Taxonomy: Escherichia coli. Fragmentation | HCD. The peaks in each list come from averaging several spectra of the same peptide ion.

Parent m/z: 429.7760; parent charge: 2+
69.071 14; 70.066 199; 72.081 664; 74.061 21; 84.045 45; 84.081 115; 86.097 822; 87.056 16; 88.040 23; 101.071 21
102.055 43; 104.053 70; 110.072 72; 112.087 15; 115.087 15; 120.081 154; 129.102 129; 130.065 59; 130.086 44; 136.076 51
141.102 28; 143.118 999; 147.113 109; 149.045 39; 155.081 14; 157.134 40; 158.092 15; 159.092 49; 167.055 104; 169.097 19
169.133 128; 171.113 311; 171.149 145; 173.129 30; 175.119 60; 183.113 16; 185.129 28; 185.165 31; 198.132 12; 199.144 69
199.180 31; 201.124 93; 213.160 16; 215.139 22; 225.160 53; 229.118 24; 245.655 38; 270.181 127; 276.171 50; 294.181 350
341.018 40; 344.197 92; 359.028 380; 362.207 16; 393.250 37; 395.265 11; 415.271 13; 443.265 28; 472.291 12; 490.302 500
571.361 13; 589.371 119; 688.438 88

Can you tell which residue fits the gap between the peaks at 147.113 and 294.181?
Gap 147.068: phenylalanine (F), residue mass 147.068.

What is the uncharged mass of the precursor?
The value is 857.537 Da, the product of (m/z − 1.00728) and 2.

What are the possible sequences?
- GLVVPVFK	0.99

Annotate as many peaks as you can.
147.113,y1+
294.181,y2+
393.250,y3+
490.302,y4+
245.655,y4++
589.371,y5+
688.438,y6+
171.113,b2+
270.181,b3+
129.102,y1-H2O+
130.086,y1-NH3+
276.171,y2-H2O+
472.291,y4-H2O+
143.118,a2+
171.149,internal VV-CO
185.165,internal LV-CO
199.144,internal VV
213.160,internal LV
344.197,internal PVF
395.265,internal VVPV
443.265,internal VPVF
70.066,immonium P
72.081,immonium V
84.081,immonium K-NH3
86.097,immonium L/I
120.081,immonium F